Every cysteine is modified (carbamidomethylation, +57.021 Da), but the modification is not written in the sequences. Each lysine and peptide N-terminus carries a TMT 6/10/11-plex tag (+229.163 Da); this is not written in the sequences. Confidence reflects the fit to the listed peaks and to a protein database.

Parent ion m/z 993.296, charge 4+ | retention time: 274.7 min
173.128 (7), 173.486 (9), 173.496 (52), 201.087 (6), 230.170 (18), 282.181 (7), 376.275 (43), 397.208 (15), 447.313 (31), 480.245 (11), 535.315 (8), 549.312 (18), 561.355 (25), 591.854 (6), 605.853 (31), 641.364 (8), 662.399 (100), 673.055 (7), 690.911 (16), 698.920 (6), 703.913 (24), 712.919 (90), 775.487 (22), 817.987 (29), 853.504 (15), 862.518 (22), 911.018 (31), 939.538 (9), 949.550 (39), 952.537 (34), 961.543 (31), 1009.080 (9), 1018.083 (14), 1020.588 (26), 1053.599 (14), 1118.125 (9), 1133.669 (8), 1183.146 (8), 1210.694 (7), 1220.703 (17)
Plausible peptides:
* SLREEGPVILTPLADTIAEEGDTISLASSITNAK - high, 99%
Elemental formula: C167[13C]8H295N41[15N]2O60; Monoisotopic mass: 3969.1564 Da; Matched intensity: 83%; Bonds covered: 20 of 33; Order not shown by the fragments: S1-V8, L10-T11, P12-L13, E20-I24
What each peak is: 201.09 = internal AE, 230.17 = cleaved tag, 282.18 = internal PLA, 376.28 = y1, 397.21 = internal PLAD, 447.31 = y2, 549.31 = b8^2, 561.36 = y3, 605.85 = b9^2, 662.40 = y4, 703.91 = b11-H2O^2, 712.92 = b11^2, 775.49 = y5, 817.99 = b13^2, 853.50 = b14^2, 862.52 = y6, 911.02 = b15^2, 949.55 = y7, 952.54 = b16-H2O^2, 961.54 = b16^2, 1009.08 = b17-H2O^2, 1018.08 = b17^2, 1020.59 = y8, 1053.60 = b18^2, 1118.13 = b19^2, 1133.67 = y9, 1210.69 = b9, 1220.70 = y10

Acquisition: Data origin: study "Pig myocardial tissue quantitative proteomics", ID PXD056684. Species: Sus scrofa domesticus. Experimental condition: strain: Large White; material: myocardial tissue. The peptides result from digestion with trypsin. Acquisition: HCD on Orbitrap Fusion.